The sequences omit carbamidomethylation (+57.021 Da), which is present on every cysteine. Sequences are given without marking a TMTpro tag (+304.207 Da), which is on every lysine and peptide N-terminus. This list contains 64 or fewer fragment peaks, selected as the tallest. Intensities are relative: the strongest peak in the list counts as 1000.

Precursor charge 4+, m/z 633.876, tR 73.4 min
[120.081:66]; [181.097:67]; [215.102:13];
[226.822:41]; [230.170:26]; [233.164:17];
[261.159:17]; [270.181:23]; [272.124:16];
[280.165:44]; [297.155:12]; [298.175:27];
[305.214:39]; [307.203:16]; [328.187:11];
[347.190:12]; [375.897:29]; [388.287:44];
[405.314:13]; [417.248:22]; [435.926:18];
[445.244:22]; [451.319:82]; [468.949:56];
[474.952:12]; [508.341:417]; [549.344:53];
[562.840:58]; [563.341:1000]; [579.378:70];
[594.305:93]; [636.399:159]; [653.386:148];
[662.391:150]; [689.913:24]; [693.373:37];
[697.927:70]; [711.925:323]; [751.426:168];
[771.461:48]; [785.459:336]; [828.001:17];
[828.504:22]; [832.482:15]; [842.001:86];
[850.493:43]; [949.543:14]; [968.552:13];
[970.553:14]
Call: SSDVKPTVFLVDGAGK
Match confidence: near certain
Chemical formula: C96[13C]21H193N21[15N]6O33; Theoretical neutral mass: 2531.4781 Da; Share of listed intensity explained: 83%; Source protein: DNA-directed RNA polymerase subunit beta' (rpoC, Q6MJ10); Position in protein: 1052-1067; Precursor neutral mass: 2531.475 Da
Ion assignments:
120.081	imm F
215.102	int(DV)
233.164	int(FL-CO)
261.159	int(FL)
272.124	int(VDG)
280.165	int(PTV-H2O)
298.175	int(PTV)
305.214	intact tag
328.187	int(LVD)
445.244	int(PTVF)
451.319	y1
508.341	y2
563.341	b5²⁺
579.378	y3
594.305	b3
636.399	y4
653.386	b7-H2O²⁺
662.391	b7²⁺
693.373	b4
711.925	b8²⁺
751.426	y5
785.459	b9²⁺
832.482	y6-H2O
842.001	b10²⁺
850.493	y6
968.552	b13-H2O²⁺

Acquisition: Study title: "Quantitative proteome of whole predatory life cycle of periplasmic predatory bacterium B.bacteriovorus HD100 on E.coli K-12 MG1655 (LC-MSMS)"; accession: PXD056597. The sample is from Bdellovibrio bacteriovorus HD100. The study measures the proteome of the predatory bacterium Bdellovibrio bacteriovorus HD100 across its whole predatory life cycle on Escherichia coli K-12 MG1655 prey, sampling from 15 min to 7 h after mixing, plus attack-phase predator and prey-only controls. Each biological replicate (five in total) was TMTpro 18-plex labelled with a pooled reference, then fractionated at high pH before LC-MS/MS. Sample details: strain: HD100 and K-12 MG1655; material: cell pellet; genotype: wild type; medium: Ca/HEPES buffer. Protease used: trypsin. Acquisition was done on Orbitrap Fusion Lumos.